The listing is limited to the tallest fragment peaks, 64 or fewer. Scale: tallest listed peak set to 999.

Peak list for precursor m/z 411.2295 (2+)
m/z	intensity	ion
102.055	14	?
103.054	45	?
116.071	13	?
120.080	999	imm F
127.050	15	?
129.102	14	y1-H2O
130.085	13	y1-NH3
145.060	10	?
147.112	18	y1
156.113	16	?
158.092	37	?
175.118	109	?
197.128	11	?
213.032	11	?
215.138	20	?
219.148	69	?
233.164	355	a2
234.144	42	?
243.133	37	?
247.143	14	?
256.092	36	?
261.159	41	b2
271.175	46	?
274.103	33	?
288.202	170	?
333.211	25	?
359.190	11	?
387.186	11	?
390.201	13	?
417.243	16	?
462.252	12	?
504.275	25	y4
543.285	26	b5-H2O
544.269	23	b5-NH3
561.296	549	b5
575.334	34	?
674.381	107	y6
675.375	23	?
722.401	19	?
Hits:
  FIGDKNK (98%)
Chemical formula: C37H60N10O11
Bond coverage: 5 of 6
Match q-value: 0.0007
Protein match: Scp160 protein (DASC09_048650, A0AAV5QRJ1)
Measured neutral mass: 820.444 Da
Order not fixed by the main ion series: D4-K5

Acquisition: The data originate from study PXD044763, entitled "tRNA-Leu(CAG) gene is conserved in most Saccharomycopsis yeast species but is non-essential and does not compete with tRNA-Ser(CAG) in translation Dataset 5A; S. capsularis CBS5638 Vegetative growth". Sample: Saccharomycopsis capsularis. Sample details: strain: CBS5638; material: cells; time: 3 days (vegetative growth); medium: YPD agar. The protease used was trypsin. Recorded with HCD fragmentation (instrument: Q Exactive).